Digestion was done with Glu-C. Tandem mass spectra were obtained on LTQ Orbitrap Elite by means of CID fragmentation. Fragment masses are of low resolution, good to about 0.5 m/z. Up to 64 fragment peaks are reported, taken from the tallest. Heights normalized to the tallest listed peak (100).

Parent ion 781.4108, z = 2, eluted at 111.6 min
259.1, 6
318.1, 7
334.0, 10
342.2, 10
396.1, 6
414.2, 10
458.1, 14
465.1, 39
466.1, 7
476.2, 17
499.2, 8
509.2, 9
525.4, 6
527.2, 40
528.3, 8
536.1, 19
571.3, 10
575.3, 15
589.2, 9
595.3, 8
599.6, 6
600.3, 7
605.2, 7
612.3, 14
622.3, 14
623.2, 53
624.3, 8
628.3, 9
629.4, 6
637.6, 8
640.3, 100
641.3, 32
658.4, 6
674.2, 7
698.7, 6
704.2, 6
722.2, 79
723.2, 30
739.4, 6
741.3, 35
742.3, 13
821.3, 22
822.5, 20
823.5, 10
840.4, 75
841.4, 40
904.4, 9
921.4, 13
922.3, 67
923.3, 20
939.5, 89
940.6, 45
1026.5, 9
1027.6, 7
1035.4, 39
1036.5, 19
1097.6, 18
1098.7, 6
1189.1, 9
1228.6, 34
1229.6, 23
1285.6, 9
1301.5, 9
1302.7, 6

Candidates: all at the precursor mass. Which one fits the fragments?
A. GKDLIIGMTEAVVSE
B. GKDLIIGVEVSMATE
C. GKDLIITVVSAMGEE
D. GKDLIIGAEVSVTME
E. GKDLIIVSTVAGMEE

The answer is C. Matches among the b and y ions: 8 for A, 7 for B, 18 for C, 6 for D and 12 for E.

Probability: 0.99
Matched peaks: 259.1 is y2-H2O | 334.0 is y3 | 396.1 is b4-H2O | 414.2 is b4 | 465.1 is y4 | 466.1 is y4 13C | 499.2 is a5 | 509.2 is b5-H2O | 527.2 is b5 | 528.3 is b5 13C | 536.1 is y5 | 605.2 is y6-H2O | 612.3 is a6 | 622.3 is b6-H2O | 623.2 is y6 | 624.3 is y6 13C | 640.3 is b6 | 641.3 is b6 13C | 704.2 is y7-H2O | 722.2 is y7 | 723.2 is y7 13C | 741.3 is b7 | 742.3 is b7 13C | 821.3 is y8 | 840.4 is b8 | 841.4 is b8 13C | 921.4 is b9-H2O | 922.3 is y9 | 923.3 is y9 13C | 939.5 is b9 | 940.6 is b9 13C | 1026.5 is b10 | 1027.6 is b10 13C | 1035.4 is y10 | 1036.5 is y10 13C | 1097.6 is b11 | 1098.7 is b11 13C | 1228.6 is b12 | 1229.6 is b12 13C | 1285.6 is b13